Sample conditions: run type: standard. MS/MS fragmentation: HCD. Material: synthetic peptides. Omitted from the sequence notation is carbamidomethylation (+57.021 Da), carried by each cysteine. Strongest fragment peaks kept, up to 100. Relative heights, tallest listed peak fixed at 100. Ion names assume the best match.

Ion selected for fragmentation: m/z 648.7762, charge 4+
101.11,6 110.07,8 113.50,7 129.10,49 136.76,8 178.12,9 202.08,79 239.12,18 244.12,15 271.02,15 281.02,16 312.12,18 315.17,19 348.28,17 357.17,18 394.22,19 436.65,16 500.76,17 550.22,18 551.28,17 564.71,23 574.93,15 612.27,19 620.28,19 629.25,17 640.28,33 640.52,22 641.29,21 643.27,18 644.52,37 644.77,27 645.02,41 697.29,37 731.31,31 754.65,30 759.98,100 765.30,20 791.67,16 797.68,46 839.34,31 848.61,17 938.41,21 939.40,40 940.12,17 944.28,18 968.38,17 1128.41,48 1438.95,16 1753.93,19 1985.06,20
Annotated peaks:
ion	m/z
y8	1128.41
y8^2+	564.71
y12^2+	765.30
y17^3+	697.29
y19^3+ +ST	759.98
y20^3+ +L	797.68
b2 +SN	202.08
b3 +L	315.17
y16-NH3^2+	968.38
prec-NH3^4+	644.52
immonium K	101.11
immonium H	110.07
prec-NH3^4+ 13C	644.77
prec-NH3^4+ 13C2	645.02
Interpretation: SNLSTHQGTHSGEKPYECDECR, probability 60%; or another sequence or form, probability 40%
Neutral mass: 2591.076 Da